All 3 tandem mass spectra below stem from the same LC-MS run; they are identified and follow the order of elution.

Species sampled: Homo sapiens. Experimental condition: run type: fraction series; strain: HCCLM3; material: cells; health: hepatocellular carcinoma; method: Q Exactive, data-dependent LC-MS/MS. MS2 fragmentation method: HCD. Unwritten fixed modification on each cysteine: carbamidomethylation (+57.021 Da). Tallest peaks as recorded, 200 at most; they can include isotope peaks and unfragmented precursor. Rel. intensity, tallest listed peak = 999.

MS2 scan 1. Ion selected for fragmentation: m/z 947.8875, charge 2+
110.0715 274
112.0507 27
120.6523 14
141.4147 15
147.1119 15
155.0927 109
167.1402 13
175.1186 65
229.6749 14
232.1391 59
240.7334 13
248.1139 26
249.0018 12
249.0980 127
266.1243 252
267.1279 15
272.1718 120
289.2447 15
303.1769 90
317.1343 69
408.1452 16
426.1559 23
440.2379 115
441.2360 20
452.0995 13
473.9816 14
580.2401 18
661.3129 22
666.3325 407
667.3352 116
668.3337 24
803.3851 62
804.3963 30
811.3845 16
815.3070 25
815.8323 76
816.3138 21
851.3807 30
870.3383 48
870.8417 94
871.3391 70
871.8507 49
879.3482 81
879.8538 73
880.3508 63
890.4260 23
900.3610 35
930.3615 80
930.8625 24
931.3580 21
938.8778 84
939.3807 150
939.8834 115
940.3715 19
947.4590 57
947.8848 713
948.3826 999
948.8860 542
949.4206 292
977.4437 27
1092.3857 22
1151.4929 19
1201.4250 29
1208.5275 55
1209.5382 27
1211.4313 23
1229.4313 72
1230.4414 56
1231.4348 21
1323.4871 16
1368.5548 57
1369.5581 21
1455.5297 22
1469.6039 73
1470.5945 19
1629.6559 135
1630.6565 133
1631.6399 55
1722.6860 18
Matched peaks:
H immonium: 110.0715
y_1: 175.1186
y_2: 232.1391
b_2-H2O: 248.1139
b_2-NH3: 249.0980
b_2: 266.1243
b_2 isotope: 267.1279
y_3: 303.1769
b_3-H2O: 408.1452
b_3: 426.1559
y_4: 440.2379
y_6: 666.3325
y_6 isotope: 667.3352
y_6 2nd isotope: 668.3337
y_7: 803.3851
y_16-H2O 2+: 870.3383
y_16-NH3 2+: 870.8417
y_16-NH3 2+ isotope: 871.3391
y_16 2+: 879.3482
y_16 2+ isotope: 879.8538
y_16 2+ 2nd isotope: 880.3508
y_8: 890.4260
p-H2O 2+: 938.8778
p-NH3 2+: 939.3807
p-NH3 2+ isotope: 939.8834
p 2+: 947.8848
p 2+ isotope: 948.3826
p 2+ 2nd isotope: 948.8860
y_9: 977.4437
b_10: 1092.3857
y_11: 1151.4929
y_12: 1208.5275
y_12 isotope: 1209.5382
b_11-H2O: 1211.4313
b_11: 1229.4313
b_11 isotope: 1230.4414
b_11 2nd isotope: 1231.4348
y_13: 1368.5548
y_13 isotope: 1369.5581
b_13: 1455.5297
y_14: 1469.6039
y_14 isotope: 1470.5945
y_15: 1629.6559
y_15 isotope: 1630.6565
Shortlist: {"HQCTCGSSSSHPEHAGR": "99%"}

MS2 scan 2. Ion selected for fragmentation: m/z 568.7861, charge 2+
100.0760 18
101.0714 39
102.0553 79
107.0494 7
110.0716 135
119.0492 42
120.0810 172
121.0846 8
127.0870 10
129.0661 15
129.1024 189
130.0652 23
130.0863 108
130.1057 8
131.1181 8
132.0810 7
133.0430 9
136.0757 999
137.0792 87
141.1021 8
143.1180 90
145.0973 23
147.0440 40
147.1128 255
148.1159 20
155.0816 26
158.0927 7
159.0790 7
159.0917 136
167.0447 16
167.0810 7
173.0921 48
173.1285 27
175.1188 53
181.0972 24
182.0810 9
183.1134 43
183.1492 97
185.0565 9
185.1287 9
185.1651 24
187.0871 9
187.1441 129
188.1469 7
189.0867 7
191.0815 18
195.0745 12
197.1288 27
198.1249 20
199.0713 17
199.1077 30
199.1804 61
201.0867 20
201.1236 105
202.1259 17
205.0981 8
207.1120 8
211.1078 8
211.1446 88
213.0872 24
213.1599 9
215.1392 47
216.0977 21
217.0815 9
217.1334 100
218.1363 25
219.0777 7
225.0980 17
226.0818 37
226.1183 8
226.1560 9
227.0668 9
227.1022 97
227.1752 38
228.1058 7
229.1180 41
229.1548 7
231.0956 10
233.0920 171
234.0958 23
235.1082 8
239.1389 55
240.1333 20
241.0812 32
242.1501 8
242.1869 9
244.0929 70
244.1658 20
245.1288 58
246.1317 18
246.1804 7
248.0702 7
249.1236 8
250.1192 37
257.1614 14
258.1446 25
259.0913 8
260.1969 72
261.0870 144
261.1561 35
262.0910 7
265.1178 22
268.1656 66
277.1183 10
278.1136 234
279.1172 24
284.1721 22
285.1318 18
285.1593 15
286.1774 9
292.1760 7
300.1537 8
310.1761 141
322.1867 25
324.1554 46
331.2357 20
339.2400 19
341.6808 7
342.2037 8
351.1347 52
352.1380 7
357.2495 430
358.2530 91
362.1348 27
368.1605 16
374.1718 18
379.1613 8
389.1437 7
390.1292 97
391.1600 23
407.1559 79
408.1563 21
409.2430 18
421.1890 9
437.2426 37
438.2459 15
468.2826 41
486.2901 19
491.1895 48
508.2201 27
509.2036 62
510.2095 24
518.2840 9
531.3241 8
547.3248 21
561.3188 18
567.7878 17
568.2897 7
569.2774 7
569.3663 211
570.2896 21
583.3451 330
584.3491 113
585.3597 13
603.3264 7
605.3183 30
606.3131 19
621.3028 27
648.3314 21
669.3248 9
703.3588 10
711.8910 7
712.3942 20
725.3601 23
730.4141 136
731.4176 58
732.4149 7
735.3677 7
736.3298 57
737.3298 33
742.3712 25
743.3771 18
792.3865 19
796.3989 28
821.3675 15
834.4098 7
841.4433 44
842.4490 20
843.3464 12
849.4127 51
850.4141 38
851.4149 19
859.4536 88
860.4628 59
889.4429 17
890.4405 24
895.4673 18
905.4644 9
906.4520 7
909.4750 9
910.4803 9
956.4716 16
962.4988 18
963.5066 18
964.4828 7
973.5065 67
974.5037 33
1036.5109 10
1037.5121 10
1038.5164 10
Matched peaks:
E immonium: 102.0553
F immonium: 120.0810
F immonium isotope: 121.0846
y_1-H2O: 129.1024
y_1-NH3: 130.0863
y_1-H2O isotope: 130.1057
Y immonium: 136.0757
Y immonium isotope: 137.0792
y_1: 147.1128
y_1 isotope: 148.1159
PI-CO internal: 183.1492
PE-CO internal: 199.1077
PI internal: 211.1446
NE-CO internal: 216.0977
FP-CO internal: 217.1334
FP-CO internal isotope: 218.1363
NE-H2O internal: 226.0818
PE internal: 227.1022
PE internal isotope: 228.1058
y_2-H2O: 242.1869
NE internal: 244.0929
FP internal: 245.1288
FP internal isotope: 246.1317
EF-CO internal: 249.1236
a_2: 250.1192
y_2: 260.1969
b_2-NH3: 261.0870
b_2-NH3 isotope: 262.0910
EF internal: 277.1183
b_2: 278.1136
b_2 isotope: 279.1172
y_5 2+: 292.1760
PEP internal: 324.1554
y_3-H2O: 339.2400
y_3: 357.2495
y_3 isotope: 358.2530
EFP internal: 374.1718
a_3: 379.1613
b_3-H2O: 389.1437
b_3-NH3: 390.1292
NEF internal: 391.1600
b_3: 407.1559
b_3 isotope: 408.1563
PEPI internal: 437.2426
PEPI internal isotope: 438.2459
y_4-H2O: 468.2826
y_4: 486.2901
y_5: 583.3451
y_5 isotope: 584.3491
y_6: 730.4141
y_6 isotope: 731.4176
y_6 2nd isotope: 732.4149
y_7-H2O: 841.4433
y_7-H2O isotope: 842.4490
y_7: 859.4536
y_7 isotope: 860.4628
y_8-NH3: 956.4716
y_8: 973.5065
y_8 isotope: 974.5037
Shortlist: {"YNEFPEPIK": "99%"}

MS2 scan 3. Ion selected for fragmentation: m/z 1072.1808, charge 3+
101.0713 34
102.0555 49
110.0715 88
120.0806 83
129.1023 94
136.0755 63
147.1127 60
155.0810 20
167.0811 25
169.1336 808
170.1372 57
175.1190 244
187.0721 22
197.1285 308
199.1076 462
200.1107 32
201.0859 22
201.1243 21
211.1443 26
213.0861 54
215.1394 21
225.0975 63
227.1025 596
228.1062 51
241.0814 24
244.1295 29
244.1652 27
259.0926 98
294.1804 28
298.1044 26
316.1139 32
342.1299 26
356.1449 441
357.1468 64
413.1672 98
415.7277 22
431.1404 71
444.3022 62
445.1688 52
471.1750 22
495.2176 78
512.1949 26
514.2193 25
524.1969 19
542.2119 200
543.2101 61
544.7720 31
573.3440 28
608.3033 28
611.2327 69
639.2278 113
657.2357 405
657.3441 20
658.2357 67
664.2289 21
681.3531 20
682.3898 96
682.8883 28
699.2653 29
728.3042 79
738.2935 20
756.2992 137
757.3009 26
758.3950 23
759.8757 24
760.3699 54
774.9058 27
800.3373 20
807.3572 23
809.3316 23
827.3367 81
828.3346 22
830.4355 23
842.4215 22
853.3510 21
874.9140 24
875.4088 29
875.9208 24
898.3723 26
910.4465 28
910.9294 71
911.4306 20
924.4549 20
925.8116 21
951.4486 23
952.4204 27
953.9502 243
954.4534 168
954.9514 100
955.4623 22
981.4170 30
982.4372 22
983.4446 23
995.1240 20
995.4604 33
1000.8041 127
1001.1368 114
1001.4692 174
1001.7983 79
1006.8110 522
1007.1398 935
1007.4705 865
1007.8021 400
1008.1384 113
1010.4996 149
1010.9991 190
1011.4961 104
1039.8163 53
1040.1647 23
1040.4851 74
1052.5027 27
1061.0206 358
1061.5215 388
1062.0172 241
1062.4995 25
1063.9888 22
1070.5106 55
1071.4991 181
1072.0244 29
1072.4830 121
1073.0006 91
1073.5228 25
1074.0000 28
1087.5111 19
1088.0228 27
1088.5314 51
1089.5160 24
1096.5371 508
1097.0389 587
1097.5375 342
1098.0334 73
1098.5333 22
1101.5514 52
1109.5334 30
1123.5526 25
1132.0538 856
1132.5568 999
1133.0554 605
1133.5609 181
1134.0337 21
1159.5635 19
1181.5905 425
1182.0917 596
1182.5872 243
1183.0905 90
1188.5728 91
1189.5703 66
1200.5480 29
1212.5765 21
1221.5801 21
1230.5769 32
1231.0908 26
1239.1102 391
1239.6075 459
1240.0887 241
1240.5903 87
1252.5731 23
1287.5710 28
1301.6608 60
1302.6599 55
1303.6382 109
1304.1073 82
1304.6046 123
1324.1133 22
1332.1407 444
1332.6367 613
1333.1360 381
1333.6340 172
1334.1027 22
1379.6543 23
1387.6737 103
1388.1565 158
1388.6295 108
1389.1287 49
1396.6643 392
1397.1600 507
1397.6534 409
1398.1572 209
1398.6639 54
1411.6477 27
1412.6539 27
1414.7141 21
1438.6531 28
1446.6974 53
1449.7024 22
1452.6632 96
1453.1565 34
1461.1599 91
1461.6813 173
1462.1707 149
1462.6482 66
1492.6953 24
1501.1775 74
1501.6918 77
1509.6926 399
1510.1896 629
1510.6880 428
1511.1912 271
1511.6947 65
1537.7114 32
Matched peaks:
Q immonium: 101.0713
E immonium: 102.0555
a_2: 169.1336
a_2 isotope: 170.1372
y_1: 175.1190
EG internal: 187.0721
b_2: 197.1285
PE-CO internal: 199.1076
PE-CO internal isotope: 200.1107
IS internal: 201.1243
TI internal: 215.1394
PE internal: 227.1025
PE internal isotope: 228.1062
EE-H2O internal: 241.0814
AAT internal: 244.1295
EE internal: 259.0926
b_3: 294.1804
EEG-H2O internal: 298.1044
EEG internal: 316.1139
PEE internal: 356.1449
PEE internal isotope: 357.1468
PEEG internal: 413.1672
y_6 2+: 415.7277
EGED internal: 431.1404
y_3: 444.3022
PEEGE internal: 542.2119
PEEGE internal isotope: 543.2101
y_8 2+: 544.7720
y_4: 573.3440
PEEGED internal: 657.2357
PEEGED internal isotope: 658.2357
y_12 2+: 759.8757
y_6: 830.4355
b_8: 853.3510
y_14 2+: 874.9140
y_14 2+ isotope: 875.4088
y_15 2+: 910.4465
b_9: 952.4204
y_16 2+: 953.9502
y_16 2+ isotope: 954.4534
y_16 2+ 2nd isotope: 954.9514
y_27 3+: 1006.8110
y_27 3+ isotope: 1007.1398
y_27 3+ 2nd isotope: 1007.4705
y_27 3+ 3rd isotope: 1007.8021
y_17 2+: 1010.4996
y_17 2+ isotope: 1010.9991
y_17 2+ 2nd isotope: 1011.4961
y_18-NH3 2+: 1052.5027
y_18 2+: 1061.0206
y_18 2+ isotope: 1061.5215
y_18 2+ 2nd isotope: 1062.0172
y_8-H2O: 1070.5106
y_19-H2O 2+: 1087.5111
y_8: 1088.5314
y_19 2+: 1096.5371
y_19 2+ isotope: 1097.0389
y_19 2+ 2nd isotope: 1097.5375
y_19 2+ 3rd isotope: 1098.0334
y_20-NH3 2+: 1123.5526
y_20 2+: 1132.0538
y_20 2+ isotope: 1132.5568
y_20 2+ 2nd isotope: 1133.0554
y_20 2+ 3rd isotope: 1133.5609
y_21 2+: 1181.5905
y_21 2+ isotope: 1182.0917
y_21 2+ 2nd isotope: 1182.5872
y_21 2+ 3rd isotope: 1183.0905
y_9-NH3: 1200.5480
y_22-NH3 2+: 1230.5769
y_22 2+: 1239.1102
y_22 2+ isotope: 1239.6075
y_10-NH3: 1287.5710
y_23 2+: 1303.6382
y_24 2+: 1332.1407
y_24 2+ isotope: 1332.6367
y_24 2+ 2nd isotope: 1333.1360
y_24 2+ 3rd isotope: 1333.6340
y_25-H2O 2+: 1387.6737
y_25-NH3 2+: 1388.1565
y_25 2+: 1396.6643
y_25 2+ isotope: 1397.1600
y_25 2+ 2nd isotope: 1397.6534
y_25 2+ 3rd isotope: 1398.1572
y_26-NH3 2+: 1452.6632
y_26-NH3 2+ isotope: 1453.1565
y_26 2+: 1461.1599
y_27-NH3 2+: 1501.1775
y_27-NH3 2+ isotope: 1501.6918
y_27 2+: 1509.6926
y_27 2+ isotope: 1510.1896
y_27 2+ 2nd isotope: 1510.6880
y_27 2+ 3rd isotope: 1511.1912
Shortlist: {"PVPEEGEDVAATISATETLSEEEQEELRR": "99%"}